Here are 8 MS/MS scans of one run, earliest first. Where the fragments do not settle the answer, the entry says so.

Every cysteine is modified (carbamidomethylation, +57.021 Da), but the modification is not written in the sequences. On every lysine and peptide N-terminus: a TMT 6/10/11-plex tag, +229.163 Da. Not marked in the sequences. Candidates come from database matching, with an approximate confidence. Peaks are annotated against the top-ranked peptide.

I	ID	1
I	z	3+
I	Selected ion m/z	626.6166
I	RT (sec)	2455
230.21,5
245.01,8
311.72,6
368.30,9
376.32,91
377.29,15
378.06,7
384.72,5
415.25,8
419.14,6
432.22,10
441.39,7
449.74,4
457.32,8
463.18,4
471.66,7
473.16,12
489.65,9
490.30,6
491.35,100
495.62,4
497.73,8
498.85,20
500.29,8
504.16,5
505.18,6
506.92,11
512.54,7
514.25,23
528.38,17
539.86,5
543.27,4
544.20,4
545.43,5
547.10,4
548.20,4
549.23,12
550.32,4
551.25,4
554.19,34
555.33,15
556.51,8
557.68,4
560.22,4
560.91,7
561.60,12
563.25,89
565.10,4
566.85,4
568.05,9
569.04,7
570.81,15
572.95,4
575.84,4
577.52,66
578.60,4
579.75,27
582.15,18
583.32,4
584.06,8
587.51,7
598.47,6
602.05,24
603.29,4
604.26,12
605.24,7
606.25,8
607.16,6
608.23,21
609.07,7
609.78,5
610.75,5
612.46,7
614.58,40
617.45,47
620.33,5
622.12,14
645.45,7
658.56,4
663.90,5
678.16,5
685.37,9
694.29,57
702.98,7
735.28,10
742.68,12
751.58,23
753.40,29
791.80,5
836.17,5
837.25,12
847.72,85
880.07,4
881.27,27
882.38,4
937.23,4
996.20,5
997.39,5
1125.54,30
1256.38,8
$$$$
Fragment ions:
311.72,y3^2
376.32,y1
377.29,y1 iso1
432.22,b6-H2O^2
449.74,b7-H3PO4^2
457.32,b3-H3PO4
491.35,y2
498.85,b7^2
514.25,b8-H3PO4^2
563.25,b8^2 or y7^2
579.75,b9-H3PO4^2
645.45,b10-H3PO4^2
685.37,b10-H2O^2
694.29,b10^2
702.98,b11-H3PO4^2
753.40,y4 or b5
1125.54,y7 or b8
First choice: SGT[Phospho]PTQDEMMDK
Confidence: moderate, 70%
Other candidates: S[Phospho]GTPTQDEMMDK, very weak, 25%
From protein: Regulation of nuclear pre-mRNA domain-containing protein 2 (RPRD2, Q5VT52)

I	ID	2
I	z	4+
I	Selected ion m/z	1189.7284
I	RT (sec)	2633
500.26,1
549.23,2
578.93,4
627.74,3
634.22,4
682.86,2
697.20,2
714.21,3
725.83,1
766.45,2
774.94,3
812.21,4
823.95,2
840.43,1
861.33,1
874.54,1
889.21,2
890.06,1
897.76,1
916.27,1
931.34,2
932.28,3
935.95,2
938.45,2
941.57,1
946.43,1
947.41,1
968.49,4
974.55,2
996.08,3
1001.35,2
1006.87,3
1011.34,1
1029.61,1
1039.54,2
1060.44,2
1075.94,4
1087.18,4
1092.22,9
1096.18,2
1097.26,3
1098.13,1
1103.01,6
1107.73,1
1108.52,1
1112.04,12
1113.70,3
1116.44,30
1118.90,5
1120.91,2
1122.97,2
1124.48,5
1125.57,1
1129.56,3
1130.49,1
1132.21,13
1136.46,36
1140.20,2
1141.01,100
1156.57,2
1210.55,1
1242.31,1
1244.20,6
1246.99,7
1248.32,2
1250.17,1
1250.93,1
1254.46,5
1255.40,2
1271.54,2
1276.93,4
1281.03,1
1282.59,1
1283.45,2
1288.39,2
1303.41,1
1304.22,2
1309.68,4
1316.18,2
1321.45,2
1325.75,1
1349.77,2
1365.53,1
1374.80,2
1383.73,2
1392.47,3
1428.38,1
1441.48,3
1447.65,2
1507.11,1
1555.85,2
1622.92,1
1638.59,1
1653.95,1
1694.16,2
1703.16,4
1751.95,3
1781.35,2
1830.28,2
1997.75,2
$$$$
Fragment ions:
627.74,y8^2
634.22,y3
714.21,b5-H3PO4
774.94,b12-H3PO4^2
812.21,b5
931.34,y6-H3PO4
935.95,y13^2
938.45,b14^2
968.49,b21-H3PO4^3
1006.87,b22-H3PO4^3
1060.44,b16^2
1097.26,b7
1098.13,b7 iso1
1132.21,y16-NH3^2
1156.57,y8-H3PO4
1254.46,y8
1255.40,y8 iso1
1555.85,y21^2
1703.16,b25-H3PO4^2
1781.35,y26-H3PO4^2
First choice: ANS[Phospho]DDERPVAS[Phospho]DNDDEKQNS[Phospho]DDEEQPQLS[Phospho]DEEK
Confidence: strong, 90%
Other candidates: none found
Theoretical neutral mass: 4754.8917 Da
Bonds covered: 8 of 32
From protein: RNA polymerase-associated protein LEO1 (LEO1, Q8WVC0)
Stretches of unproven order: A1-D5, E6-R7, P8-D12, N13-D14, D15-E16, K17-S20, D21-Q25, P26-D30, E31-K33

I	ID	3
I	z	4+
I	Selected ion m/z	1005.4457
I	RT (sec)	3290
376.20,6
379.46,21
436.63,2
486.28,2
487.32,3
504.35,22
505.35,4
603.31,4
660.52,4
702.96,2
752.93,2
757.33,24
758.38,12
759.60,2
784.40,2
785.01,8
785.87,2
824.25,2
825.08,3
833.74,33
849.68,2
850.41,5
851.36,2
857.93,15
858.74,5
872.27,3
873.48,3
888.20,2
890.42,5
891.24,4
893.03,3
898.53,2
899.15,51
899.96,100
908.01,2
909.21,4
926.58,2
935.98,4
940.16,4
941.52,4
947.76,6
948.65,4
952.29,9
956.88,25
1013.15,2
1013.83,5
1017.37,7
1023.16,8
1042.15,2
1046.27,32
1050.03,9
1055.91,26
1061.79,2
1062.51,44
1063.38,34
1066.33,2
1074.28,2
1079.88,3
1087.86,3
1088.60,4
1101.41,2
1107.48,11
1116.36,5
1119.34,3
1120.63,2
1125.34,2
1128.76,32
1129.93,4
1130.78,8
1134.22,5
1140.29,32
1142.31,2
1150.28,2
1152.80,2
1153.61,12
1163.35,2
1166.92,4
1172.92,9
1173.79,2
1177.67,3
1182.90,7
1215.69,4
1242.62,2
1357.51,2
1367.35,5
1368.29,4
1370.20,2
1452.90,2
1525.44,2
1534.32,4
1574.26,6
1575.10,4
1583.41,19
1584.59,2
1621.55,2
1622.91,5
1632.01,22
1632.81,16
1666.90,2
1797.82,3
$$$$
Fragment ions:
376.20,y1
379.46,y5^2
487.32,y2-NH3
504.35,y2
505.35,y2 iso1
603.31,y3
660.52,y4
757.33,y5
758.38,y5 iso1
833.74,y13^2
857.93,b11^2
956.88,y15-NH3^2 or y15-H2O^2
1062.51,y17^2
1128.76,b16-H3PO4^2
1357.51,b10
1525.44,b23-H3PO4^2
1574.26,b23^2
1632.01,b24^2
1797.82,b12-H3PO4
First choice: TEGS[Phospho]ENSDLDKT[Phospho]PPPS[Phospho]PPPEEDEDPGVQK
Confidence: very weak, 30%
Other candidates: TEGSENS[Phospho]DLDKT[Phospho]PPPS[Phospho]PPPEEDEDPGVQK, very weak, 30%; TEGS[Phospho]ENS[Phospho]DLDKTPPPS[Phospho]PPPEEDEDPGVQK, very weak, 10%; T[Phospho]EGS[Phospho]ENSDLDKTPPPS[Phospho]PPPEEDEDPGVQK, very weak, 10%
From protein: Chromodomain-helicase-DNA-binding protein 7 (CHD7, Q9P2D1)

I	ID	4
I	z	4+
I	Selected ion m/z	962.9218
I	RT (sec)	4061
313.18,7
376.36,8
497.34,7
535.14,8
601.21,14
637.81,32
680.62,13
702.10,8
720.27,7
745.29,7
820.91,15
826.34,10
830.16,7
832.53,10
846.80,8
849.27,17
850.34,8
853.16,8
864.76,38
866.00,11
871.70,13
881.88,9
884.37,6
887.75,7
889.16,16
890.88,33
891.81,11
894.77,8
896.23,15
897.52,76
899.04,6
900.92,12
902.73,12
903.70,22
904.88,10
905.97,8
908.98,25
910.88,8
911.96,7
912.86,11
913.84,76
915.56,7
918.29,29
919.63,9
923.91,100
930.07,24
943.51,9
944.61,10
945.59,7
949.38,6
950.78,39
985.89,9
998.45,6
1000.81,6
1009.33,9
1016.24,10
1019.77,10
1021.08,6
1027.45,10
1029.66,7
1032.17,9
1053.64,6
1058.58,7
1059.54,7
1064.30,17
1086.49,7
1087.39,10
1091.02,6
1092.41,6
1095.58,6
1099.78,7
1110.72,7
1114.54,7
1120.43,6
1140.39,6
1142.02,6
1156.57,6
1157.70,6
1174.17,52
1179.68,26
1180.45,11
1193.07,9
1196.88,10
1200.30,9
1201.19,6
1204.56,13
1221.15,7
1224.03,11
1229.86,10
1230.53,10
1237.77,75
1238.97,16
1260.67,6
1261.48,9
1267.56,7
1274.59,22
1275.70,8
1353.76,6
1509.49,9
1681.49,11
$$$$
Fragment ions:
497.34,b3
637.81,y11^2
702.10,y12^2 or y6-H2O
720.27,y6
745.29,y13^2
881.88,y16-H2O^2
890.88,y16^2
944.61,b15^2
985.89,b16-H3PO4^2
1021.08,y18-H2O^2
1064.30,y9
1087.39,b9
1120.43,y19^2
1224.03,b20^2
1261.48,y21^2
1274.59,y11
1275.70,y11 iso1
First choice: APVSSTESVIQS[Phospho]NT[Phospho]PT[Phospho]PPPSQPLNETAEEESR
Confidence: very weak, 15%
Other candidates: APVS[Phospho]STES[Phospho]VIQSNTPT[Phospho]PPPSQPLNETAEEESR, very weak, 10%; APVS[Phospho]S[Phospho]TESVIQSNTPT[Phospho]PPPSQPLNETAEEESR, very weak, 10%; APVSS[Phospho]TES[Phospho]VIQSNTPT[Phospho]PPPSQPLNETAEEESR, very weak, 10%

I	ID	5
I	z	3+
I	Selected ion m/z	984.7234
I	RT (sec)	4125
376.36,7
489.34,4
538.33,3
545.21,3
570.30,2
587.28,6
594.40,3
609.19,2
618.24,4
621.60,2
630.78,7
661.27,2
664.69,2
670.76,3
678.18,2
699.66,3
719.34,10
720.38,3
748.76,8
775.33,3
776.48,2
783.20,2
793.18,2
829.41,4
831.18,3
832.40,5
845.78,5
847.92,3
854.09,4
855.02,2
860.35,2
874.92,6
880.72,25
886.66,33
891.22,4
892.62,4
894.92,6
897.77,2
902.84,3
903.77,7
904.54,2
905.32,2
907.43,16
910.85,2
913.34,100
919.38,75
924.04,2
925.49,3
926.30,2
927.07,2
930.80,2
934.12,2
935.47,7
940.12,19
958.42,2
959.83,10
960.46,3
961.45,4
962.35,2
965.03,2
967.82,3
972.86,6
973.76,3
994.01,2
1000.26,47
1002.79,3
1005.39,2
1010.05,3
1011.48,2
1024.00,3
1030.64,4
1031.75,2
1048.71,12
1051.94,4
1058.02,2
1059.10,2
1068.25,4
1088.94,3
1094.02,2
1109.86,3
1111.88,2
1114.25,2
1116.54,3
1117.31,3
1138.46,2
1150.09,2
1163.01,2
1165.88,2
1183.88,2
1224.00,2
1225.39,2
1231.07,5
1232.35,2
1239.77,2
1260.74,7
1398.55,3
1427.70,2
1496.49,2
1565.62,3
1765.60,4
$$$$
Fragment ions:
376.36,y1
489.34,y2
587.28,b8-H3PO4^2
618.24,y3
670.76,b9-H3PO4^2
719.34,y4
720.38,y4 iso1
886.66,b12-H2O^2 or b12-NH3^2
891.22,b5
903.77,b13-H3PO4^2
961.45,y6
962.35,y6 iso1
1030.64,y7-H2O
1031.75,y7-H2O iso1
1048.71,y7
1068.25,b16-H3PO4^2
1088.94,y16^2
1116.54,b7-H3PO4
1117.31,b16^2
1260.74,y9
First choice: DTYS[Phospho]DRS[Phospho]GS[Phospho]SS[Phospho]PDSEITELK
Confidence: weak, 40%
Other candidates: DTYS[Phospho]DRS[Phospho]GSS[Phospho]S[Phospho]PDSEITELK, very weak, 30%; DT[Phospho]YSDRS[Phospho]GS[Phospho]SS[Phospho]PDSEITELK, very weak, 5%; DT[Phospho]YSDRS[Phospho]GSS[Phospho]S[Phospho]PDSEITELK, very weak, 5%

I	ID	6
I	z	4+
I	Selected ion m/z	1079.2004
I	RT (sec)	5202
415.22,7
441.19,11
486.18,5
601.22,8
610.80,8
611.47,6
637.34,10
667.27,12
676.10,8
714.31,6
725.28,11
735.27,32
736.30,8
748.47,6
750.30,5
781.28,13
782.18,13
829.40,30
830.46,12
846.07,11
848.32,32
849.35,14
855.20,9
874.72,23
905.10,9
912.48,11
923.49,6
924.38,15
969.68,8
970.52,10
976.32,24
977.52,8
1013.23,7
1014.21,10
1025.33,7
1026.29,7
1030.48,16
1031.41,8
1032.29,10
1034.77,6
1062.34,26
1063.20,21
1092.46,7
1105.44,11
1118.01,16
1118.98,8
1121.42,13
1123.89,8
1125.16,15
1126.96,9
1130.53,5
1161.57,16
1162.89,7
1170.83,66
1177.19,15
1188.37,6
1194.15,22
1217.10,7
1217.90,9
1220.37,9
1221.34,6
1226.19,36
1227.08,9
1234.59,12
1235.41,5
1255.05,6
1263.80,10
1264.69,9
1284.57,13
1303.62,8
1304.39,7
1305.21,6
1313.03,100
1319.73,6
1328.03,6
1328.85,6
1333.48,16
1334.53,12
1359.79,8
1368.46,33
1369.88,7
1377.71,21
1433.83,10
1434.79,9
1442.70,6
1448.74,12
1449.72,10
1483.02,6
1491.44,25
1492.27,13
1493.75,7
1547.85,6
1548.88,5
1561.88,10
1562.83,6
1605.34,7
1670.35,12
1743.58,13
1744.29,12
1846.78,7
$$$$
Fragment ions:
441.19,b3-H3PO4
637.34,b5-H3PO4
735.27,b5
736.30,b5 iso1
750.30,b6-H3PO4
848.32,b6
849.35,b6 iso1
855.20,y14^2
912.48,y15^2 or y24-H2O^3
969.68,y16^2
976.32,b7
1013.23,y18-H3PO4^2
1032.29,y27^3
1062.34,y18^2
1105.44,b8
1118.01,y19-H2O^2
1121.42,y20-H3PO4^2
1126.96,y19^2
1170.83,y20^2
1220.37,b9
1221.34,b9 iso1
1234.59,y21^2
1328.03,y24-H3PO4^2
1333.48,b10
1334.53,b10 iso1
1368.46,y24-NH3^2 or y24-H2O^2
1433.83,y25^2
1448.74,b11
1449.72,b11 iso1
1491.44,y26^2
1547.85,y27^2
1605.34,y28^2
1846.78,b15
First choice: AAS[Phospho]PVLQEDIDIEGVQSEGQDNGAEDS[Phospho]GDT[Phospho]EDELRR
Confidence: strong, 95%
Other candidates: none found
Theoretical neutral mass: 4312.7774 Da
Bonds covered: 13 of 35
From protein: DNA repair protein XRCC1 (XRCC1, P18887)
Stretches of unproven order: A1-V5, I12-V15, G19-Q20, D21-N22, G23-R36

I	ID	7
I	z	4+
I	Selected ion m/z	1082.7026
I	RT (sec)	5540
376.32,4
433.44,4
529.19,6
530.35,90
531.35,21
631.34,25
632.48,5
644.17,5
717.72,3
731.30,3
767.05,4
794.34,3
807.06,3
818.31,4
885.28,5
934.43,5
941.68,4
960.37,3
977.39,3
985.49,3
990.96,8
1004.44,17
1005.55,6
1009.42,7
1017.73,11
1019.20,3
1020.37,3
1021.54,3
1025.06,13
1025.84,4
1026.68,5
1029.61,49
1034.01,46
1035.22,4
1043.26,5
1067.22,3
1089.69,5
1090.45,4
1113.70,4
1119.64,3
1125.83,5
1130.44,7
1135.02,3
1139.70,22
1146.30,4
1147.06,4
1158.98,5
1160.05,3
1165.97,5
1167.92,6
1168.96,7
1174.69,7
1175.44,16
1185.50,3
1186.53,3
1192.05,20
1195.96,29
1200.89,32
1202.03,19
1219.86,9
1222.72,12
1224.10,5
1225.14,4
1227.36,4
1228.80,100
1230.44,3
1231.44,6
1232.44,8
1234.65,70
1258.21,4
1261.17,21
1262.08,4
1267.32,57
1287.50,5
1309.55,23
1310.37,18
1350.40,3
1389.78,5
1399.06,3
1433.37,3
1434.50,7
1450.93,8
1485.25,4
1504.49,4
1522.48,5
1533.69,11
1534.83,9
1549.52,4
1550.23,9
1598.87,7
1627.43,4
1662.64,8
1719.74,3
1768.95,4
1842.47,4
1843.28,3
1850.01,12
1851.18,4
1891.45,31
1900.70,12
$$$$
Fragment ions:
376.32,y1
433.44,y2
530.35,y3
531.35,y3 iso1
631.34,y4
632.48,y4 iso1
794.34,y5
977.39,y15-H3PO4^2
985.49,b8-H2O
1025.06,b17^2
1089.69,b18^2
1174.69,b20^2
1195.96,y18-H2O^2
1309.55,b22^2
1533.69,b25^2
1549.52,b26-H3PO4^2
1900.70,y31^2
First choice: QLGDSSGEGPEFVEEEEEVALRS[Phospho]DS[Phospho]EGS[Phospho]DYTPGK
Confidence: moderate, 65%
Other candidates: QLGDSSGEGPEFVEEEEEVALRS[Phospho]DS[Phospho]EGSDY[Phospho]TPGK, very weak, 5%

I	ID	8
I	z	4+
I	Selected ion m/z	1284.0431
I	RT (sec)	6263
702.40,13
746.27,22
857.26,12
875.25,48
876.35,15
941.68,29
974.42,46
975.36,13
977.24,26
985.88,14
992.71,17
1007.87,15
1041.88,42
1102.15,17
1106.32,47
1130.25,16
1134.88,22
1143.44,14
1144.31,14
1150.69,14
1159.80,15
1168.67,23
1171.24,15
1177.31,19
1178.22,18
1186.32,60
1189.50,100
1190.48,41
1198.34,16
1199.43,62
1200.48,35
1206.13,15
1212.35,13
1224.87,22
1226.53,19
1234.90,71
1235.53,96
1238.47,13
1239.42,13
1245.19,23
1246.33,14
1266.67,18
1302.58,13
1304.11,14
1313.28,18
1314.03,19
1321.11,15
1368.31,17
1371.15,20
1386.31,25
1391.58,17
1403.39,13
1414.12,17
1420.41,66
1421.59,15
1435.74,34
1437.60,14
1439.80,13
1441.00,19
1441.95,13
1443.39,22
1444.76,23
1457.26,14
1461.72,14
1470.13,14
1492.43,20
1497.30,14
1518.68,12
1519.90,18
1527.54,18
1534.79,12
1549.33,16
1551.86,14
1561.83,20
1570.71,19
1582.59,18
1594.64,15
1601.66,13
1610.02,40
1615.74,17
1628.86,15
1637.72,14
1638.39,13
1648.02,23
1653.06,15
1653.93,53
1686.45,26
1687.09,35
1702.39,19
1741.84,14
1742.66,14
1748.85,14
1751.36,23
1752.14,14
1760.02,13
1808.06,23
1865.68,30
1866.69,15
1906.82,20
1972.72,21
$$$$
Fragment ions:
702.40,b2
746.27,y6
875.25,y7
876.35,y7 iso1
974.42,y8
975.36,y8 iso1
1041.88,b13^2
1106.32,b14^2
1134.88,b15^2
1143.44,b6-H3PO4
1189.50,y10
1190.48,y10 iso1
1199.43,b16^2
1302.58,y11
1368.31,y24^2
1371.15,b19^2
1435.74,b20^2
1492.43,b21^2
1518.68,y13
1638.39,b9
1687.09,b25^2
1751.36,b26^2
1865.68,b28^2 or b11-NH3
First choice: DKQEDS[Phospho]S[Phospho]DDDEAEEGEVEDENSSDVELDTLSQVEEESLLR via the M+1 peak
Confidence: strong, 85%
Other candidates: DKQEDS[Phospho]S[Phospho]DDDEAEEGEVEDEN[Deamidated]SSDVELDTLSQVEEESLLR, very weak, 5%
Theoretical neutral mass: 5131.1492 Da
Bonds covered: 17 of 39
From protein: Nuclear cap-binding protein subunit 3 (NCBP3, Q53F19)
Stretches of unproven order: D1-K2, Q3-D9, D10-E13, V17-D19, S22-V25, D28-T29, S31-Q32, E35-R40

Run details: The sample material stems from Homo sapiens. Nuclear/cytosolic fractionation; LysC/trypsin digestion, TMT labelling and pooling, Fe-NTA phosphopeptide enrichment, high-pH reversed-phase fractionation (6 fractions); nanoLC on Accucore150 C18, Orbitrap Fusion Lumos, SPS-MS3 TMT. Sample details: strain: HEK293T; material: cells; extract: phosphopeptide enrichment (Fe-NTA); fraction: 2. Proteins were digested with trypsin. How were the spectra acquired? On Orbitrap Fusion Lumos, using CID. MS2 resolution: low (0.5 m/z tolerance).